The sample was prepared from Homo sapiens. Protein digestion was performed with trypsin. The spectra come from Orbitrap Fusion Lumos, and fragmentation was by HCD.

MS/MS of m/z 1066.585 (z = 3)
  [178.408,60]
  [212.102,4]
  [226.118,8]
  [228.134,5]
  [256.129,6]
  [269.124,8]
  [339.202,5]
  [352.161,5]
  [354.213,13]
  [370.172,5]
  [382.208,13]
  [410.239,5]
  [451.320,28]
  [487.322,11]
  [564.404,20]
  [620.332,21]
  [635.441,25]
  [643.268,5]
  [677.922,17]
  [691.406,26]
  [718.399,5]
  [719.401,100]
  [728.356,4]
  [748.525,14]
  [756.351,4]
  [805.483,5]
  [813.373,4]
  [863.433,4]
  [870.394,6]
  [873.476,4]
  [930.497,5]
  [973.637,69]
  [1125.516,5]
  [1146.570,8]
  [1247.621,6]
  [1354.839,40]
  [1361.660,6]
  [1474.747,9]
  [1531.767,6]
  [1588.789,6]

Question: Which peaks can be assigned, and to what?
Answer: 212.102 is PGG internal; 226.118 is PQ internal; 228.134 is GGL internal; 256.129 is PGT internal; 269.124 is GGPG internal; 339.202 is LPQ internal; 382.208 is PGGGL internal; 410.239 is PQLA internal; 451.320 is y1+; 487.322 is y6++; 564.404 is y2+; 620.332 is b5+; 635.441 is y3+; 677.922 is y11++; 691.406 is a6+; 719.401 is b6+; 748.525 is y4+; 805.483 is y14++; 873.476 is b8+; 930.497 is b9+; 973.637 is y6+; 1146.570 is b11+; 1247.621 is b12+; 1354.839 is y11+; 1361.660 is b14+; 1474.747 is b15+; 1531.767 is b16+; 1588.789 is b17+

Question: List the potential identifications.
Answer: (tmtpro)-GSGGGVPGGSETGGLGGPGTPGGGLPQLALK(tmtpro)
Confidence in the match: 99%

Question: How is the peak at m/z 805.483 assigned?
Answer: The annotation at m/z 805.483 is y14++, which stands for the last 14 residues (PGTPGGGLPQLALK), charge 2+.

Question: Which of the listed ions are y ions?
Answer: y1, y2, y3, y4, y6, y11 and y14.

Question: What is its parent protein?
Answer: Peroxisomal membrane protein 11B (PEX11B, O96011), residues 159 to 189.